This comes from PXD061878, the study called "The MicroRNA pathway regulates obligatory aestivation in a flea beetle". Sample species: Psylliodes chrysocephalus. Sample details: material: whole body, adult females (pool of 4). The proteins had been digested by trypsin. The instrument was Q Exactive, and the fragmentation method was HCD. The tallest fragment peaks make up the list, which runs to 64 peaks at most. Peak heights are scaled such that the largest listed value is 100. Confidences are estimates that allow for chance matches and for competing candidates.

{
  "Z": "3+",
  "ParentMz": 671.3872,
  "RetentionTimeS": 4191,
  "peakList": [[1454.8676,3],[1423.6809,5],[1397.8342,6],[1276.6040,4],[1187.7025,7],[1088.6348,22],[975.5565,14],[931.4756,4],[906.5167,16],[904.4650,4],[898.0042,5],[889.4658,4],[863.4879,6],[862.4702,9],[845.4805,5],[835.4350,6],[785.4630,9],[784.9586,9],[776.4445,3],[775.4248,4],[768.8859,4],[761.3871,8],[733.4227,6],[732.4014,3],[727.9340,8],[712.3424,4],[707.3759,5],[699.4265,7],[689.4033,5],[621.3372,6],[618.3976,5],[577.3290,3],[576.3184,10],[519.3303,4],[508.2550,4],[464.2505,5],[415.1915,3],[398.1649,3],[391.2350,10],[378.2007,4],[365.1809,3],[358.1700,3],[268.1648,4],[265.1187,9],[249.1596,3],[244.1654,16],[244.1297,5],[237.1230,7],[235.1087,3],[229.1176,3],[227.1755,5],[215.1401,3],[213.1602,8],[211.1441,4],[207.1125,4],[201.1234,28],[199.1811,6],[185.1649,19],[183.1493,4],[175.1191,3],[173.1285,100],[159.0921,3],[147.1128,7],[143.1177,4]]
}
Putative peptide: TVSGVNGPLVILEDVKFPK
Assignment confidence: almost certain
Next best: nothing close
Formula: C93H154N22O27; Bond coverage: 14 of 18; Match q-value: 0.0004; Protein's organism: Psylliodes chrysocephalus; Order not shown by the fragments: T1-V2, S3-V5, P8-L9
Peak identities: y1 147.11; a2 173.13; int PL-CO 183.15; int LV-CO 185.16; int IL-CO 199.18; b2 201.12; int PL 211.14; int LV 213.16; int IL 227.18; int VSG 244.13; y2 244.17; int GPL 268.16; int SGVN 358.17; y3 391.24; y4 519.33; y5 618.40; y12^2 699.43; y13^2 727.93; y6 733.42; y14-NH3^2 776.44; y14^2 784.96; y14^2 isotope 785.46; y7 862.47; y17-NH3^2 898.00; y17^2 906.52; y8 975.56; y9 1088.63; y10 1187.70; y12 1397.83; y13 1454.87